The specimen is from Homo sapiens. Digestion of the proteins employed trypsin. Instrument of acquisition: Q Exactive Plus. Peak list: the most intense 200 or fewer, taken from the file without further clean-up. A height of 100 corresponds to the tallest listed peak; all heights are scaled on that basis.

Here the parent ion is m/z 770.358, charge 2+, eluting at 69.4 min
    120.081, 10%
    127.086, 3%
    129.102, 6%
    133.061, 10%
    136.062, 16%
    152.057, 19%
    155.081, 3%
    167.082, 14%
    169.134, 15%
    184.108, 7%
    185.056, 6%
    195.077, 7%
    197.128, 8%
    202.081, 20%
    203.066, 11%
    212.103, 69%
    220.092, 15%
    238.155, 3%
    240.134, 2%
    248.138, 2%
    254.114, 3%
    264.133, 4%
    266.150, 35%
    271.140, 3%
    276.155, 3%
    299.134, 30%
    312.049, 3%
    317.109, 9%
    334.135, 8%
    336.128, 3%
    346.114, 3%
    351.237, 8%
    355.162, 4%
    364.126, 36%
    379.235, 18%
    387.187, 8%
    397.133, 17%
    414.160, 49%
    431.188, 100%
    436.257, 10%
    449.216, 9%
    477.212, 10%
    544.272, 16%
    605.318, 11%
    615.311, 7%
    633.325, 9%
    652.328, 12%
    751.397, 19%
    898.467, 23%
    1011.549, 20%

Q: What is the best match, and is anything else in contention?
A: S(ph)PVIGSEVFLPNSN (confidence 99%)

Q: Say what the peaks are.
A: y1 = 133.06, y2 = 220.09, y3 = 334.14, y4 = 431.19, y5 = 544.27, b3 = 364.13, b4 = 477.21, y2-18 = 202.08, y2-17 = 203.07, y3-17 = 317.11, y4-17 = 414.16, b2-98 = 167.08, b3-98 = 266.15, b3-18 = 346.11, b4-98 = 379.24, b5-98 = 436.26, b7-98 = 652.33, b8-98 = 751.40, b9-98 = 898.47, b10-98 = 1011.55, a3 = 336.13, a4 = 449.22, int(PV-28) = 169.13, int(PN-28) = 184.11, int(PV) = 197.13, int(PN) = 212.10, int(PNS) = 299.13, int(IGSE) = 387.19, imm F = 120.08

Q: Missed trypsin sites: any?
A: No site was missed.

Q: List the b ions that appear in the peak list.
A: b3 and b4.